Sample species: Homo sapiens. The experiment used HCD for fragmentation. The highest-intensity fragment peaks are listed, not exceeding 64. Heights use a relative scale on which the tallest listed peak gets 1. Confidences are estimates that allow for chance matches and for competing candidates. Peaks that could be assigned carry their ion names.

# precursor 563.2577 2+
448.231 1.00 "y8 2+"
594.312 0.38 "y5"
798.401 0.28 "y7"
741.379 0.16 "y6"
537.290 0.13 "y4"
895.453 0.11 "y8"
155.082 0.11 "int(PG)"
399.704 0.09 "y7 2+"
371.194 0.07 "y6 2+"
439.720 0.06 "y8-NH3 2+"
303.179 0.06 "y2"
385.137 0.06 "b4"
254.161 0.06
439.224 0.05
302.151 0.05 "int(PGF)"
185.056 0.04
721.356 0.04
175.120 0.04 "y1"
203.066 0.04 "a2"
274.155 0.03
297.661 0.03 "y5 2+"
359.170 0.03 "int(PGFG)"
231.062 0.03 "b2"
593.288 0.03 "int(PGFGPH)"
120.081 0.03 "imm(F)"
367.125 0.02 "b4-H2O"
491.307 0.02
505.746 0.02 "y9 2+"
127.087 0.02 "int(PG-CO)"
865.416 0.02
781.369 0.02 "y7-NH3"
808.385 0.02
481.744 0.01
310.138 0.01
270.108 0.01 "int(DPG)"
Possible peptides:
1. DDPGFGPHQR (confidence 0.99)
Mods: none; Calculated mass: 1124.4999 Da; Explained intensity: 90%; Source protein: Disintegrin and metalloproteinase domain-containing protein 17 (ADAM17, P78536); Protein positions: 22-31; Measured neutral mass: 1124.501 Da; Stretches of unproven order: P7-H8